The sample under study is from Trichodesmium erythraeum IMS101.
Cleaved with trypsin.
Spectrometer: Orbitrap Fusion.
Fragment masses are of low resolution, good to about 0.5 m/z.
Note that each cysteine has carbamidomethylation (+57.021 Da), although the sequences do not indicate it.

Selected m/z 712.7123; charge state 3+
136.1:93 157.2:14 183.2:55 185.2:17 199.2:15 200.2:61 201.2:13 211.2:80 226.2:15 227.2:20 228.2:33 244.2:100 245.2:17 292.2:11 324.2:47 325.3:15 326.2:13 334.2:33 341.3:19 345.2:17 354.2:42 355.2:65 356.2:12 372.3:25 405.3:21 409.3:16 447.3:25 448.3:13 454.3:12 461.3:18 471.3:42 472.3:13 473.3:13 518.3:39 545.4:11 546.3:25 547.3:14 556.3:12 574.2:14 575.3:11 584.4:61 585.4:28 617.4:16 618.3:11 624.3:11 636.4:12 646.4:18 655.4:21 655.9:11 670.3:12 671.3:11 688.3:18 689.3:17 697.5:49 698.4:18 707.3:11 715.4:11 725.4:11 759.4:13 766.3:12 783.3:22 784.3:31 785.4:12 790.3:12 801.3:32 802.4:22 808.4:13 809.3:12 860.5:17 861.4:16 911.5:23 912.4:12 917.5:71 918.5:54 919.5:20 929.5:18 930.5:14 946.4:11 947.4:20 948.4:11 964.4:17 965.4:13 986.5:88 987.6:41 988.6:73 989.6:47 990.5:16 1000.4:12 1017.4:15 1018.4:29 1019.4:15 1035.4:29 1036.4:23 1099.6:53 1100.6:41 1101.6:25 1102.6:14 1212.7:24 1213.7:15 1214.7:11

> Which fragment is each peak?
- y2, 244.2
- y3, 372.3
- y4, 471.3
- y5, 584.4
- y6, 697.5
- y7, 860.5
- y8, 917.5
- y9, 988.6
- y13++, 725.4
- b2, 228.2
- b6, 688.3
- b7, 801.3
- b8, 964.4
- b9, 1035.4
- b9++, 518.3
- y2-H2O, 226.2
- y2-NH3, 227.2
- y3-H2O, 354.2
- y3-NH3, 355.2
- y4-NH3, 454.3
- b6-H2O, 670.3
- b7-H2O, 783.3
- b7-NH3, 784.3
- b9-H2O, 1017.4
- b18-H2O++, 986.5
- a2, 200.2
- b8-NH3 or b17++, 947.4
- imm. Y, 136.1
- y3-NH3 isotope, 356.2
- y4 isotope, 472.3
- y5 isotope, 585.4
- y6 isotope, 698.4
- b7-NH3 isotope, 785.4
- b8 isotope, 965.4
- y9 isotope, 989.6
- b9 isotope, 1036.4

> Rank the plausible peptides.
NLTEDDLYAIAGYILVQPK
Chance of being right: 99%
Other contenders: n/a

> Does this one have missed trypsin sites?
No, none.